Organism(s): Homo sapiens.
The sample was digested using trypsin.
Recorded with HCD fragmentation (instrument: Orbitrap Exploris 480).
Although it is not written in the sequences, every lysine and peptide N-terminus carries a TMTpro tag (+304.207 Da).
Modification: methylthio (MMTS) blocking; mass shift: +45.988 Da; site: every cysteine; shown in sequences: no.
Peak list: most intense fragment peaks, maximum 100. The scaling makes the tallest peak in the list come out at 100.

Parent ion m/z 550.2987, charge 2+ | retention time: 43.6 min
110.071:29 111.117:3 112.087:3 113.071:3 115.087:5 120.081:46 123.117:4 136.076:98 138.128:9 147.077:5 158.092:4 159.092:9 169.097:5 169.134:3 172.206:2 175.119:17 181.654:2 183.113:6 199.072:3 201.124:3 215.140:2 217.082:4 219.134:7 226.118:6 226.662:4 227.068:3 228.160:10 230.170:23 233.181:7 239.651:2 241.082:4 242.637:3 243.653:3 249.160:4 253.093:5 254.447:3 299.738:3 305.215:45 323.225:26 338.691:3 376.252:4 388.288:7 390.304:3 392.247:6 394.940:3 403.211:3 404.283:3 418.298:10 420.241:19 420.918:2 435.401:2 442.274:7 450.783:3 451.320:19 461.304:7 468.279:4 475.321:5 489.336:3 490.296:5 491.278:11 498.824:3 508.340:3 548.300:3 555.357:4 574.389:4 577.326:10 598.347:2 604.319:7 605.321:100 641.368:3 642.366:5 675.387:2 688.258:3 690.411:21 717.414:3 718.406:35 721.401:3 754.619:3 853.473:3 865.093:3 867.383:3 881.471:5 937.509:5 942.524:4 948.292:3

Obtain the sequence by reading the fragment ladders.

Neutral precursor mass: 1098.583 Da, from m/z 550.2987 at charge 2+.

In the b series, reading runs from the N-terminus and begins at a proton (1.007):
b1 420.241: +419.234 = D with the terminal +304.21
b2 491.278: +71.037 = A
b3 605.321: +114.043 = N
b4 718.406: +113.085 = L/I
b5 881.471: +163.065 = Y
Going from the last b ion to the whole peptide (MH+ minus water): 200.11 = tentatively L/I + S, or T + V, order unknown

These singly charged ions give only part of the sequence: DANLY[200.11]. L = Leu or Ile.

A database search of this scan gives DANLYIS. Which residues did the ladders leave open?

IS accounts for the 200.11 gap (calc. 200.116).
Its calculated mass is 1098.588 Da, and the precursor gives 1098.583.

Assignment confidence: very likely, 85%
Peak identities:
- Imm-Y, 136.076
- y2-H2O, 201.124
- y2, 219.134
- cleaved tag, 305.215
- a1, 392.247
- b1, 420.241
- b2, 491.278
- a3, 577.326
- b3, 605.321
- a4, 690.411
- b4, 718.406
- a5, 853.473
- b5, 881.471